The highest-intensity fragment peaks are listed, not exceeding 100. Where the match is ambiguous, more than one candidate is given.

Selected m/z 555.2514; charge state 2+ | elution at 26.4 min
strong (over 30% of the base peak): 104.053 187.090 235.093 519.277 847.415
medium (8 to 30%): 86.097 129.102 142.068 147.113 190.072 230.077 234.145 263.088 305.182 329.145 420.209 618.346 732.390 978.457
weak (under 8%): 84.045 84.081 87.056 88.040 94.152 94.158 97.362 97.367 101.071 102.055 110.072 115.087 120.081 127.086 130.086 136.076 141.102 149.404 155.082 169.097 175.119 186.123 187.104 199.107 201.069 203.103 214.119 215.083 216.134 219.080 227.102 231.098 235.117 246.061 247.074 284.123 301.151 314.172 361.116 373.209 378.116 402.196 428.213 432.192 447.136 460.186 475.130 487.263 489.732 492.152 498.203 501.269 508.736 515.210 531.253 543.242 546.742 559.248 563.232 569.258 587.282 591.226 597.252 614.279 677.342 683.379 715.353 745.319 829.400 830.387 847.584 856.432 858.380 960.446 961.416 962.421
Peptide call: MMDNVVDASK (prob. 99%)
Modified residues: none
Protein: Vitamin B12-dependent ribonucleotide reductase (Pden_0951, A1B0L8)
Residues: 315-324
Order not fixed by the main ion series: none
Fragment ions: [(84.081, "imm. K-NH3"), (87.056, "imm. N"), (88.040, "imm. D"), (104.053, "imm. M"), (129.102, "y(1)-H2O"), (130.086, "y(1)-NH3"), (147.113, "y(1)"), (186.123, "internal NV-CO"), (214.119, "internal NV"), (216.134, "y(2)-H2O"), (219.080, "internal MD-CO"), (230.077, "internal DN"), (234.145, "y(2)"), (235.093, "a(2)"), (247.074, "internal MD"), (263.088, "b(2)"), (305.182, "y(3)"), (314.172, "internal VVD"), (329.145, "internal DNV"), (361.116, "internal MDN"), (378.116, "b(3)"), (402.196, "y(4)-H2O"), (420.209, "y(4)"), (428.213, "internal DNVV"), (460.186, "internal MDNV"), (475.130, "b(4)-NH3"), (489.732, "y(9)++"), (501.269, "y(5)-H2O"), (519.277, "y(5)"), (546.742, "prec-NH3++"), (563.232, "a(5)"), (591.226, "b(5)"), (618.346, "y(6)"), (732.390, "y(7)"), (829.400, "y(8)-H2O"), (830.387, "y(8)-NH3"), (847.415, "y(8)"), (960.446, "y(9)-H2O"), (978.457, "y(9)")]

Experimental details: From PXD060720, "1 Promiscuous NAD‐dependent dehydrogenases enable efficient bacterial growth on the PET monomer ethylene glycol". The origin of the sample is Paracoccus denitrificans SD1. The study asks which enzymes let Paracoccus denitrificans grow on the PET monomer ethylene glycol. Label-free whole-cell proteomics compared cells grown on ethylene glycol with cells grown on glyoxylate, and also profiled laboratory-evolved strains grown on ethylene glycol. Recorded for this sample: material: cells. Proteolysis: trypsin. The instrument in this experiment was Orbitrap Exploris 480; ions were fragmented by HCD.